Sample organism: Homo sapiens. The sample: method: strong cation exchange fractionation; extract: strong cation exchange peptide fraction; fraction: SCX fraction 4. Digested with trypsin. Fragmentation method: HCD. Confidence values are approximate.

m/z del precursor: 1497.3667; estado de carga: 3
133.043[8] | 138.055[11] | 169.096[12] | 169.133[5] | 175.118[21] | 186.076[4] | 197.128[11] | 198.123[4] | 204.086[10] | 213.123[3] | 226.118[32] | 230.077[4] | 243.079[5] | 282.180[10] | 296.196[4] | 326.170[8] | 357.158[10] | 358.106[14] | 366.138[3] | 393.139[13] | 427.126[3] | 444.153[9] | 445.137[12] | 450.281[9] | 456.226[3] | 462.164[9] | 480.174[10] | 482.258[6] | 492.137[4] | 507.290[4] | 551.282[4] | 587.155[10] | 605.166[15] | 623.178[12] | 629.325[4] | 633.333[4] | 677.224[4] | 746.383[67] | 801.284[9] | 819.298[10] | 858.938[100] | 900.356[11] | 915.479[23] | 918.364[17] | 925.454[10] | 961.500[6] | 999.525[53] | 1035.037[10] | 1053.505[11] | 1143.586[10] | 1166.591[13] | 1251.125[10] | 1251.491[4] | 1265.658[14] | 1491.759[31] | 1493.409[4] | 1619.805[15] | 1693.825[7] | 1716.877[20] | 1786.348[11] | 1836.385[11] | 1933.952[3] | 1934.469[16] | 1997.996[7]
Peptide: EMDSC[Carbamidomethyl]PVVGEFPC[Carbamidomethyl]QN[Deamidated]DINLSQAPALPQPEVIQNMTEFKR, 25%; or EMDSC[Carbamidomethyl]PVVGEFPC[Carbamidomethyl]QNDIN[Deamidated]LSQAPALPQPEVIQNMTEFKR, 25%; or EMDSC[Carbamidomethyl]PVVGEFPC[Carbamidomethyl]QNDINLSQ[Deamidated]APALPQPEVIQNMTEFKR, 20%; or EMDSC[Carbamidomethyl]PVVGEFPC[Carbamidomethyl]Q[Deamidated]NDINLSQAPALPQPEVIQNMTEFKR, 15%; or none of these, 15%
Localization is not certain.
Protein: Insulin-degrading enzyme (IDE, P14735)
Protein positions: 962-1000
Precursor neutral mass: 4489.078 Da
Interpreted peaks, assuming the first: 858.938: y(14)++, 746.383: y(12)++, 999.525: y(17)++, 226.118: internal-PQ, 1491.759: y(12), 915.479: y(15)++, 175.118: y(1), 1716.877: y(14), 918.364: b(8), 1934.469: y(34)++, 1619.805: y(13), 605.166: b(5)-H2O, 1265.658: y(10), 358.106: b(3)-H2O, 1166.591: y(9), 445.137: b(4)-H2O, 623.178: b(5), 169.096: internal-AP, 197.128: internal-PV, 1053.505: y(8), 900.356: b(8)-H2O, 1836.385: y(32)++, 925.454: y(7), 1035.037: y(18)++, 357.158: internal-C[Carbamidomethyl]PV, 819.298: b(7), 282.180: internal-PAL, 801.284: b(7)-H2O, 450.281: y(3), 133.043: C(cam) immonium, 326.170: internal-PEV, 1693.825: y(29)++, 482.258: internal-PVVGE, 243.079: b(2)-H2O, 169.133: internal-PV-CO, 198.123: internal-PQ-CO, 507.290: internal-PALPQ, 551.282: internal-PQPEV, 296.196: internal-PVV, 629.325: internal-PVVGEF, 1251.491: b(11), 633.333: y(10)++, 456.226: internal-C[Carbamidomethyl]PVV